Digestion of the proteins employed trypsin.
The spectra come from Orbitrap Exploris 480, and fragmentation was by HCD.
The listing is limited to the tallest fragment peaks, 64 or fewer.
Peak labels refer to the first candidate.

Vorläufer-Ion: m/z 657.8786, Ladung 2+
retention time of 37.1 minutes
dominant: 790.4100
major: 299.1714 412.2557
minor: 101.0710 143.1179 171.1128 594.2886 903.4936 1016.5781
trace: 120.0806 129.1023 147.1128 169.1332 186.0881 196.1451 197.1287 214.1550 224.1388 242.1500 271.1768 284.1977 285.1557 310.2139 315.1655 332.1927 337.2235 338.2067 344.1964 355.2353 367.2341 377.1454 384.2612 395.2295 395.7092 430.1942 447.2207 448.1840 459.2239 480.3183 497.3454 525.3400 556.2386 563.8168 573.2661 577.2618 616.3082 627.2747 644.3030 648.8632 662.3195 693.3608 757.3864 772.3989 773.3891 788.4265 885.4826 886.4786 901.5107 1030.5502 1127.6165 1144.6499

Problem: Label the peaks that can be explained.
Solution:
790.4100 → y7
299.1714 → b3
412.2557 → b4
903.4936 → y8
101.0710 → immonium Q
143.1179 → a2
594.2886 → y5
1016.5781 → y9
171.1128 → b2
242.1500 → IQ internal
773.3891 → y7-NH3
395.7092 → y7(2+)
332.1927 → y3
214.1550 → IQ-CO internal
644.3030 → PVFDNA internal
384.2612 → a4
563.8168 → y10-H2O(2+)
447.2207 → y4
525.3400 → b5
459.2239 → PVFD internal
197.1287 → PV internal
693.3608 → y6
573.2661 → PVFDN internal
497.3454 → a5
772.3989 → y7-H2O
355.2353 → IQI internal
169.1332 → PV-CO internal
129.1023 → y1-H2O
395.2295 → b4-NH3
1127.6165 → y10-NH3
120.0806 → immonium F
577.2618 → y5-NH3
344.1964 → PVF internal
186.0881 → NA internal
147.1128 → y1
377.1454 → FDN internal
315.1655 → y3-NH3
271.1768 → a3
648.8632 → precursor-H2O(2+)
885.4826 → y8-H2O
430.1942 → y4-NH3
448.1840 → FDNA internal
310.2139 → IPV internal

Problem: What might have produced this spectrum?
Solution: GIQIIPVFDNAK
Reliability: very high, 99%

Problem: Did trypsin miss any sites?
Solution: Missed cleavages: none.